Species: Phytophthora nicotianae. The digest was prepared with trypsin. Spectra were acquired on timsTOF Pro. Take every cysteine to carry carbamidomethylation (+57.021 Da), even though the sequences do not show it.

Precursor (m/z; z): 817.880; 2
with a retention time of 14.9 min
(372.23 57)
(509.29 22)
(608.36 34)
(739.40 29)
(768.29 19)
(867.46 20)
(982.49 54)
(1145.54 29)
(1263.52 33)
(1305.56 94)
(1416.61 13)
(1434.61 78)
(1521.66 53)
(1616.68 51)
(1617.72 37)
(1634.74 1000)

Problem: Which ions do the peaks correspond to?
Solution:
y(3): 372.23
y(4): 509.29
y(5): 608.36
y(6): 739.40
b(6): 768.29
y(7): 867.46
y(8): 982.49
y(9): 1145.54
b(10): 1263.52
y(10): 1305.56
y(11)-H2O: 1416.61
y(11): 1434.61
y(12): 1521.66
precursor: 1634.74

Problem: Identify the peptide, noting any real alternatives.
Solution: LSECYDQMVHPQK
Match probability: 0.90

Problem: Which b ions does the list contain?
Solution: b6 and b10.